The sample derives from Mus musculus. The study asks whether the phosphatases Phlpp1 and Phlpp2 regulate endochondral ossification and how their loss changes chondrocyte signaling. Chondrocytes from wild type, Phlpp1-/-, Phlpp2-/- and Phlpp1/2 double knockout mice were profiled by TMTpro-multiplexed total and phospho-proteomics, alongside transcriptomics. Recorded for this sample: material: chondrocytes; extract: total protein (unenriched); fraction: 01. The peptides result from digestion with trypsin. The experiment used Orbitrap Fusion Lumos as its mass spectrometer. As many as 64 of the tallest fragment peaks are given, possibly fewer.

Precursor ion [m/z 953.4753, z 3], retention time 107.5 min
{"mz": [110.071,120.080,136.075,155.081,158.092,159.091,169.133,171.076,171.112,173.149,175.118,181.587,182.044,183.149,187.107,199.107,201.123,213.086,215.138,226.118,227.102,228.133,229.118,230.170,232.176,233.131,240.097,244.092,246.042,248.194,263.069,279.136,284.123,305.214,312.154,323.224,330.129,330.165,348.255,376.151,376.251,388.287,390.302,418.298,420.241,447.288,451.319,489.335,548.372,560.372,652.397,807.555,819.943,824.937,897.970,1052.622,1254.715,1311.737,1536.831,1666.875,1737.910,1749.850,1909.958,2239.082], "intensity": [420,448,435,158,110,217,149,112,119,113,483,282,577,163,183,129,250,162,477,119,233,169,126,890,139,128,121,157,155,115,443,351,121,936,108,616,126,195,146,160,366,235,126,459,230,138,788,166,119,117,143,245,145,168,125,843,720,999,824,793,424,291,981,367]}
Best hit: [TMTpro]-AK[TMTpro]EDTTGPEEAGDVDDLLDM[Oxidation]I
Confidence: 0.99
Alternative assignments: -
Intensity explained: 42% | Bonds covered: 10 of 20 | Taxon: Mus musculus | Stretches of unproven order: K2-D4, P8-E10, V14-D16, L17-D19, M20-I21
Interpreted peaks:
1311.74 → b7
1909.96 → b13
305.21 → whole tag
1052.62 → b4
1666.88 → b10
1254.72 → b6
215.14 → y2-CH4SO
1737.91 → b11
2239.08 → b16
376.25 → b1
279.14 → y2
330.17 → y3-CH4SO
824.94 → b10-H2O^2
376.15 → y3-H2O
244.09 → int(AGD)
348.26 → a1
330.13 → int(EEA)
897.97 → b12^2
284.12 → int(GPE)